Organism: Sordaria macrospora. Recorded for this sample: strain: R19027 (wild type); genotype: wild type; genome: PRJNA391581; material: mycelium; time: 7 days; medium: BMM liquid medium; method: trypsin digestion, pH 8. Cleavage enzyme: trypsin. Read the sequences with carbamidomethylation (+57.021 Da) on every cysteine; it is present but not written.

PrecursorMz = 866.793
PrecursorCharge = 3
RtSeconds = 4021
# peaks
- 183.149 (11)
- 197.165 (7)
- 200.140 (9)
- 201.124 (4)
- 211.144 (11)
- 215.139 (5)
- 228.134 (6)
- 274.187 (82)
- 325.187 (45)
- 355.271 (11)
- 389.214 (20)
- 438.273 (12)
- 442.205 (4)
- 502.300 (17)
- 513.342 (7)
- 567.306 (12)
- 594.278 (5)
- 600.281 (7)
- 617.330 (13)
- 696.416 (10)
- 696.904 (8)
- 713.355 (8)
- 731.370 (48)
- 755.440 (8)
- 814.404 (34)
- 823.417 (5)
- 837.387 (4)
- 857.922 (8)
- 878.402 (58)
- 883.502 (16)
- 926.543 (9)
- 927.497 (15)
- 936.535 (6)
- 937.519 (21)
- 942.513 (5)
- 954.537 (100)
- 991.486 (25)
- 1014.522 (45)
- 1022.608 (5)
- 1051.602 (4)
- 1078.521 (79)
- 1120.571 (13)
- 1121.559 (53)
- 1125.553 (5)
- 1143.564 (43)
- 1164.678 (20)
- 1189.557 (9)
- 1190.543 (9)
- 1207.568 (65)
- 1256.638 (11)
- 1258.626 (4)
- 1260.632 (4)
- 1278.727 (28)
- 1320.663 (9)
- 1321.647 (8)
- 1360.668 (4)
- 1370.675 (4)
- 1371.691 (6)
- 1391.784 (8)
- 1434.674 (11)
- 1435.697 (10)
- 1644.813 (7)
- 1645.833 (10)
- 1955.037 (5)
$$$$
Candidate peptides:
- KILSANQQAPLNIESLM(ox)NDIDVR | confident, 99%
Monoisotopic mass: 2597.3483 Da
Bonds covered: 17 of 22
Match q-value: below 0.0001
Source protein: Heat shock protein Hsp88 (SMACR_01721, A0A8S8ZYJ1)
Order taken from the database: K1-L3, S4-A5, N6-Q7, V22-R23
Assigned peaks: b9 at 954.54, y2 at 274.19, y9 at 1078.52, y10 at 1207.57, y7 at 878.40, y6 at 731.37, PLN internal at 325.19, y9-CH4SO at 1014.52, y10-CH4SO at 1143.56, y14-NH3++ at 814.40, b12 at 1278.73, y8 at 991.49, b9-NH3 at 937.52, y3 at 389.21, b11 at 1164.68, y4 at 502.30, b8 at 883.50, y8-CH4SO at 927.50, y5 at 617.33, PLNI internal at 438.27, PL-CO internal at 183.15, b3 at 355.27, y12 at 1434.67, PL internal at 211.14, b13++ at 696.42, LN-CO internal at 200.14, y10-NH3 at 1190.54, y11 at 1320.66, a9 at 926.54, y10-H2O at 1189.56, y6-H2O at 713.36, b13 at 1391.78, b7 at 755.44, y14 at 1644.81, b5 at 513.34, b9-H2O at 936.54, LN internal at 228.13, LS internal at 201.12, ANQQ internal at 442.21, b10 at 1051.60